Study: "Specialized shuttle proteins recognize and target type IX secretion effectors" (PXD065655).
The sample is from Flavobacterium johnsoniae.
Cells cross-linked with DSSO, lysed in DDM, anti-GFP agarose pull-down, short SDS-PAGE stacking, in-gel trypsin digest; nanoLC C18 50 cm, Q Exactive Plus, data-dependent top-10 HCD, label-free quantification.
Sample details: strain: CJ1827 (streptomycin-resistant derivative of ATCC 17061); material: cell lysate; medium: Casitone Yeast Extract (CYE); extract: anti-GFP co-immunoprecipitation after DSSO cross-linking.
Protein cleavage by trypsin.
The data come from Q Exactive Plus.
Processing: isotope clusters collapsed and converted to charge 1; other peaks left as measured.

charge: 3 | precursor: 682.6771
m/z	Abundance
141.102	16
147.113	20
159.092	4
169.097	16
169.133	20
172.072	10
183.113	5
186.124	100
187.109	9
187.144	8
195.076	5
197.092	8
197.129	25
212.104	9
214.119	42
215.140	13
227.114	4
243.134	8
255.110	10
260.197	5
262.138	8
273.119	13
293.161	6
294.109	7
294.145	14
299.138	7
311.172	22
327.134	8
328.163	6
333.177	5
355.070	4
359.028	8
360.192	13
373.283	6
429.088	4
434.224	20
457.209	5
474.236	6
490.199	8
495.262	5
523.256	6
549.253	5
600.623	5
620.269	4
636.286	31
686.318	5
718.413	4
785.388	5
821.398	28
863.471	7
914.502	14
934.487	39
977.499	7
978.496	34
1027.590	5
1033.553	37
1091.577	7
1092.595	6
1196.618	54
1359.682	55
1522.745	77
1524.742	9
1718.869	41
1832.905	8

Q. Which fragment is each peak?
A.
y1+: 147.113
int PV-CO: 169.133
a2+: 186.124
b2-NH3+: 197.092
int PV: 197.129
int NP: 212.104
b2+: 214.119
int YY-CO: 299.138
int VNP: 311.172
int YY: 327.134
b3+: 328.163
y3+: 333.177
int PVY: 360.192
y4+: 434.224
int NPVY: 474.236
int YYY: 490.199
int PVYY: 523.256
y5+: 549.253
y6+: 636.286
int PVYYY: 686.318
int PVYYYV: 785.388
y7+: 821.398
y8+: 934.487
y9+: 1033.553
y10+: 1196.618
y11+: 1359.682
y12+: 1522.745
y14+: 1718.869
y15+: 1832.905

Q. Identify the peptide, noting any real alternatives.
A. NVNPVYYYVIK[Carbamidomethyl]SDTGEK
How sure: 0.90
Other contenders: n/a